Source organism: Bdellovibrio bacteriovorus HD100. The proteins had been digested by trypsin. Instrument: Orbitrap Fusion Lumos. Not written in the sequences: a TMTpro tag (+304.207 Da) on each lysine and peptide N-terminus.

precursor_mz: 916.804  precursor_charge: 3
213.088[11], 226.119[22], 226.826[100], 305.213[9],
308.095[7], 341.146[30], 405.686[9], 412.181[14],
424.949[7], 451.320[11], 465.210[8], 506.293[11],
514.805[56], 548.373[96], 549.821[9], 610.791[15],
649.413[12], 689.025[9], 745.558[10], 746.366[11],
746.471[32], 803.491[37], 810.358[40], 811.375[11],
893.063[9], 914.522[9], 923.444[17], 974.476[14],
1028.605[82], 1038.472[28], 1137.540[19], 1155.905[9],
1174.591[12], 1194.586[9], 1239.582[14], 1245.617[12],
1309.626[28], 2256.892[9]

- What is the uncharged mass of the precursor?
  That works out to 2747.390 Da: (m/z − 1.00728) × 3.

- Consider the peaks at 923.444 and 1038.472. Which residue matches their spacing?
  The residue mass of aspartate (D) is 115.027, which matches the gap of 115.028.

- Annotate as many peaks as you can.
  451.320: y1
548.373: y2
649.413: y3
746.471: y4
803.491: y5
1028.605: y7
514.805: y7^2
810.358: b5
923.444: b6
1038.472: b7
1137.540: b8
1309.626: b10
914.522: y6-NH3
506.293: y7-NH3^2
746.366: b5-CH4SO
974.476: b7-CH4SO
1174.591: b9-CH4SO
213.088: int PD
226.119: int PQ
341.146: int PDQ
412.181: int APDQ
305.213: whole tag

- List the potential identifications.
  GM(ox)EGDIDVTAPDQAPQGPTPK [almost certain, 99%]

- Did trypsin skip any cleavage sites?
  Zero.

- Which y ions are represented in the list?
  y1, y2, y3, y4, y5 and y7.